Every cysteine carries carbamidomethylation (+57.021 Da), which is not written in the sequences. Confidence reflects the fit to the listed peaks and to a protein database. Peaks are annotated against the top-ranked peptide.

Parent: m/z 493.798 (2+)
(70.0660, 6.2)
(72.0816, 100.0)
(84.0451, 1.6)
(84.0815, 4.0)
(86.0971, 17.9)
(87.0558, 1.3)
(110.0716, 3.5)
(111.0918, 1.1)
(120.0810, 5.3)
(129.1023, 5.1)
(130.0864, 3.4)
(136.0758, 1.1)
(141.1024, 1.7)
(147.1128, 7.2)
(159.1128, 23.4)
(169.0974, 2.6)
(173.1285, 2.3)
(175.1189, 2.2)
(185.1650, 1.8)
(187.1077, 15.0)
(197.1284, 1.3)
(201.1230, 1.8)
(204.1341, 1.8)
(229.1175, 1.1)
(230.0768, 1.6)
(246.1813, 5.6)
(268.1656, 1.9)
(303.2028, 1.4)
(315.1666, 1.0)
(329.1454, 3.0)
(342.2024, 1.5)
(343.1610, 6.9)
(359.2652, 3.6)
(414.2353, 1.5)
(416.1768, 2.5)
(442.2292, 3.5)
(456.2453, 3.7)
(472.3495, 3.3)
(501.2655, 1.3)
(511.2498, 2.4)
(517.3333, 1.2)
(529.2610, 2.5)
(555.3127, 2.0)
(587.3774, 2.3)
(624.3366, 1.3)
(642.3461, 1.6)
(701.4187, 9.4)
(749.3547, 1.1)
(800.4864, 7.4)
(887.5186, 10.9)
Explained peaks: immonium V at 72.0816; immonium K-NH3 at 84.0815; immonium L/I at 86.0971; immonium N at 87.0558; y1-H2O at 129.1023; y1-NH3 at 130.0864; y1 at 147.1128; a2 at 159.1128; b2-H2O at 169.0974; b2 at 187.1077; DL-CO internal at 201.1230; DL internal at 229.1175; ND internal at 230.0768; y2 at 246.1813; b3-H2O at 268.1656; VND internal at 329.1454; DLI internal at 342.2024; NDL internal at 343.1610; y3 at 359.2652; SVND internal at 416.1768; VNDL internal at 442.2292; NDLI internal at 456.2453; y4 at 472.3495; y5 at 587.3774; y6 at 701.4187; y7 at 800.4864; y8 at 887.5186
Call: VSVNDLIVK (confident)
Modifications: none
Chemical formula: C44H79N11O14
Calculated mass: 985.5808 Da
Intensity explained: 84%
Backbone bonds with an ion: 8 of 8
Protein: Acetyltransferase component of pyruvate dehydrogenase complex (pdhC, Q1D8Y6)
Precursor neutral mass: 985.581 Da
Order not fixed by the main ion series: none

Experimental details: Source species: Myxococcus xanthus DK 1622. Sample details: strain: DK1622 derivative. The digesting enzyme was trypsin. The experiment used Q Exactive as its mass spectrometer.